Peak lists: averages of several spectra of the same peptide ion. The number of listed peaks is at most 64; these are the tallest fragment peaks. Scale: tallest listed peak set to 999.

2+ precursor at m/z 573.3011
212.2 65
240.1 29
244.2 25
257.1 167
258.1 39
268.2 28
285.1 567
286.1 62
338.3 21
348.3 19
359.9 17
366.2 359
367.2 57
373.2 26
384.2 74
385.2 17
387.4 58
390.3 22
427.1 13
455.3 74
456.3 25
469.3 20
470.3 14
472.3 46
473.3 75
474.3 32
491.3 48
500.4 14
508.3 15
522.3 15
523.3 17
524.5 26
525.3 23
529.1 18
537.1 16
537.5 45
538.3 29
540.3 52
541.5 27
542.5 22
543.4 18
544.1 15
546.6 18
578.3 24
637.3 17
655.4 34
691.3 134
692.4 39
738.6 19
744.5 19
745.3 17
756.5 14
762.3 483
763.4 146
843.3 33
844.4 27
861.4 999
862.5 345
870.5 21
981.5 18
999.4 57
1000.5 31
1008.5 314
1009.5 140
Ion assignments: y8 = 861.4, b2 = 285.1, y7 = 762.3, b3-H2O = 366.2, y8 iso1 = 862.5, y9 = 1008.5, a2 = 257.1, y7 iso1 = 763.4, y9 iso1 = 1009.5, y6 = 691.3, y4-H2O = 473.3, b3 = 384.2, b4 = 455.3, b3-H2O iso1 = 367.2, b9 = 999.4, a5 = 540.3, y4 = 491.3, y6 iso1 = 692.4, b6 = 655.4, y4-H2O iso1 = 474.3, b9 iso1 = 1000.5, b4 iso1 = 456.3, y5 = 578.3, y3 = 390.3, b8 = 870.5, b3 iso1 = 385.2
Candidates, best first:
* HFVALSTNEK (99%)
Modified residues: none
Formula: C51H80N14O16
Explained intensity: 82%
Bond coverage: 9 of 9
Protein: Glucose-6-phosphate isomerase (pgi1, P78917)
Order not shown by the fragments: none

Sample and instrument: The sample was sourced from Schizosaccharomyces pombe. Fragmented using CID. MS2 resolution: low (0.5 m/z tolerance).